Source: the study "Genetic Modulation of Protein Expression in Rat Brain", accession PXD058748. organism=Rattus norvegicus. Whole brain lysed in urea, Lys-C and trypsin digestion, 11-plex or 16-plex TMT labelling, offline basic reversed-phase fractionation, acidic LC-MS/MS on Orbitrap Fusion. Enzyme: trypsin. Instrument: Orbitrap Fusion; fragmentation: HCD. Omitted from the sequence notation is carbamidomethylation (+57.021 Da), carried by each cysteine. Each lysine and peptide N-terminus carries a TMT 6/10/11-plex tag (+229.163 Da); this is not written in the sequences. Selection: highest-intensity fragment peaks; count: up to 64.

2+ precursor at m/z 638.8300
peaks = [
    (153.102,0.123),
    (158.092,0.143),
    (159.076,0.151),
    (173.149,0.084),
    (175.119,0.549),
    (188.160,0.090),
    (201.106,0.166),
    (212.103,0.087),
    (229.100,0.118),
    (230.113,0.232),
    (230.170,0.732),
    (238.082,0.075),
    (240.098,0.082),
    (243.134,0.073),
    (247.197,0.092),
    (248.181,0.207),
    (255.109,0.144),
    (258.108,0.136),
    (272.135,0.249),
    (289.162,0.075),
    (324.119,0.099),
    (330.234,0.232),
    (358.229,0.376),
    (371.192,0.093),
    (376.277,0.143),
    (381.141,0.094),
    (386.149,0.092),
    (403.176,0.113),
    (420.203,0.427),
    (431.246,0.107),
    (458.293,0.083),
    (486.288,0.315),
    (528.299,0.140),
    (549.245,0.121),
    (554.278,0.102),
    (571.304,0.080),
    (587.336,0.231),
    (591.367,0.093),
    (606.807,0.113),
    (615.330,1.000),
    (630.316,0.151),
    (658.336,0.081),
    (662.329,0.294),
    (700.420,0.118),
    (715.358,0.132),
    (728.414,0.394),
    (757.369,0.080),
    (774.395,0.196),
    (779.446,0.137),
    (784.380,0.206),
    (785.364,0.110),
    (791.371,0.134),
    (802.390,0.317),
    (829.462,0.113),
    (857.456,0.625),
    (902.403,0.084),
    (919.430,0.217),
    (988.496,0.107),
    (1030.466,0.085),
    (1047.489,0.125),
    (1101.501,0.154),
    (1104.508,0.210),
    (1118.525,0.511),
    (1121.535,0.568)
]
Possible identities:
  QQEIEMNR (confidence 0.99)
Modifications: only the fixed ones; Formula: C49[13C]4H90N15[15N]O18S; Monoisotopic mass: 1275.6444 Da; Precursor mass error: +0.8 ppm; Observed mass: 1275.645 Da; Order not fixed by the main ion series: none
Marked peaks:
ion	m/z
y1-NH3	158.092
y1	175.119
int(QE-CO)	230.113
tag ion	230.170
int(QE-H2O)	240.098
int(EI)	243.134
int(QE)	258.108
y2-NH3	272.135
y2	289.162
a1	330.234
b1	358.229
int(QEI)	371.192
y3-NH3	403.176
y3	420.203
a2	458.293
b2	486.288
y4	549.245
a3	587.336
b3	615.330
precursor-NH3 2+	630.316
y5	662.329
a4	700.420
b4	728.414
y6	791.371
a5	829.462
b5	857.456
y7-NH3	902.403
y7	919.430
b6	988.496